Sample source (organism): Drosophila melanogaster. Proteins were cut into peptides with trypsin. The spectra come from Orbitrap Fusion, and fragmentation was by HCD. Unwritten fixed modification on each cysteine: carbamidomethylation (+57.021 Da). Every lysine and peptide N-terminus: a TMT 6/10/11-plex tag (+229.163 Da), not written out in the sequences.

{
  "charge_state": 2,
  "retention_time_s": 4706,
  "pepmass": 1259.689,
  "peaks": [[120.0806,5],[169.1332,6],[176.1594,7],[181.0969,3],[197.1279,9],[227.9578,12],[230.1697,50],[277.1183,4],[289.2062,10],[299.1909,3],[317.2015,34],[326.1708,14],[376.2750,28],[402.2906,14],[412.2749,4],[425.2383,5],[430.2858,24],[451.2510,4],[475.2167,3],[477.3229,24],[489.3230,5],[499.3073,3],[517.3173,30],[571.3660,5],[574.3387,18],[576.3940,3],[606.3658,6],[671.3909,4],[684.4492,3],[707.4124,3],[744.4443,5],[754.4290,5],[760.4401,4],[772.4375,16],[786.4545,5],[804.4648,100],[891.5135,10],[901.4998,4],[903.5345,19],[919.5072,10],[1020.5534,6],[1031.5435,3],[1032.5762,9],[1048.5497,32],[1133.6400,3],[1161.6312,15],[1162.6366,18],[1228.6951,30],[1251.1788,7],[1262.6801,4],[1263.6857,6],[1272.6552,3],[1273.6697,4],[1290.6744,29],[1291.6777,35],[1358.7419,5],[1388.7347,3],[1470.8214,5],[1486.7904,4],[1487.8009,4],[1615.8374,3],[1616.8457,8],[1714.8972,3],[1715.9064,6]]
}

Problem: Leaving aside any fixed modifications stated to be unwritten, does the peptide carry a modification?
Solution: The answer is no.

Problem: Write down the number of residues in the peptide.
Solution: 19 residues in total.

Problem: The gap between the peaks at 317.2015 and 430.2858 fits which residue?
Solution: Difference 113.0843, in line with leucine or isoleucine (L/I) (residue mass 113.0841).

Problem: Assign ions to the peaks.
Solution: y1+ (376.2750), y2+ (477.3229), y3+ (606.3658), y4+ (707.4124), y5+ (804.4648), y6+ (903.5345), y7+ (1032.5762), y9+ (1228.6951), y11+ (1470.8214), b1+ (317.2015), b2+ (430.2858), b3+ (517.3173), b4+ (574.3387), b5+ (671.3909), b6+ (772.4375), b7+ (919.5072), b8+ (1048.5497), b9+ (1161.6312), b10+ (1290.6744), b12+ (1486.7904), b13+ (1615.8374), b14+ (1714.8972), y5-H2O+ (786.4545), b2-H2O+ (412.2749), b3-H2O+ (499.3073), b6-H2O+ (754.4290), b7-H2O+ (901.4998), b10-H2O+ (1272.6552), a1+ (289.2062), a2+ (402.2906), a3+ (489.3230), a6+ (744.4443), a7+ (891.5135), a8+ (1020.5534), a9+ (1133.6400), a10+ (1262.6801), prec-NH3++ (1251.1788), int(PV-CO) (169.1332), int(PV) (197.1279), int(FE) (277.1183), int(EPV) (326.1708), int(PVEV) (425.2383), int(PTFE) (475.2167), F immonium (120.0806), tag ion (230.1697), b9+ isotope (1162.6366), a10+ isotope (1263.6857), b10-H2O+ isotope (1273.6697), b10+ isotope (1291.6777), b12+ isotope (1487.8009), b14+ isotope (1715.9064)

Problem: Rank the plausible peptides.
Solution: SISGPTFELEPVEVPTETK, 99%

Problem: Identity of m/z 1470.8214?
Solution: The peak at m/z 1470.8214 comes from y11+, that is, the last 11 residues (LEPVEVPTETK), charge 1+.

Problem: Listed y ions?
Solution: y1, y2, y3, y4, y5, y6, y7, y9 and y11.

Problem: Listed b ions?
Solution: b1, b2, b3, b4, b5, b6, b7, b8, b9, b10, b12, b13 and b14.